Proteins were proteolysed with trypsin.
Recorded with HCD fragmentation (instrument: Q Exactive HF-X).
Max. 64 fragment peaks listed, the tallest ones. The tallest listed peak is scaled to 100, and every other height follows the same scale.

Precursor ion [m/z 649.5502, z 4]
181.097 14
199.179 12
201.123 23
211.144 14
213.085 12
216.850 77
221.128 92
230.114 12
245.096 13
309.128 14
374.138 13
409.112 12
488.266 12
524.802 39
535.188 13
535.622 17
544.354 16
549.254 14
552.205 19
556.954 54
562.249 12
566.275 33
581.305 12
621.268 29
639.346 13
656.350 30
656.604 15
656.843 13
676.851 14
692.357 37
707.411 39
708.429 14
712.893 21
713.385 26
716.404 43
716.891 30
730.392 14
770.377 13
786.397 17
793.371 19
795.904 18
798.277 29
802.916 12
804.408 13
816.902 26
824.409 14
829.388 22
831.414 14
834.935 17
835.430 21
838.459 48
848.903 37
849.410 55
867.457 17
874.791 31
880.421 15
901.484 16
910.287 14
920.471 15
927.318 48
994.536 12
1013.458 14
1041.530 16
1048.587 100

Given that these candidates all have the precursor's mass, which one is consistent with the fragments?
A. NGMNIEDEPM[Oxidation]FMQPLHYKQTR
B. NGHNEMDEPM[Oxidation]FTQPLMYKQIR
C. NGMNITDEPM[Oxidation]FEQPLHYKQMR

Answer: B (NGHNEMDEPM[Oxidation]FTQPLMYKQIR). b and y ions with a match: 0 for A, 13 for B and 1 for C.

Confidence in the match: 99%
Fragment matches:
ion	m/z
b3	309.13
int EPM[Oxidation]	374.14
y8++	524.80
b5-NH3	535.19
y4	544.35
b5	552.21
y13+++	556.95
int PM[Oxidation]FTQ	621.27
y10++	639.35
y5	707.41
y11++	712.89
y12++	786.40
b7	798.28
y13++	834.94
y13++ 13C	835.43
y6	838.46
b8-NH3	910.29
b8	927.32
y16-H2O++	1013.46
y8	1048.59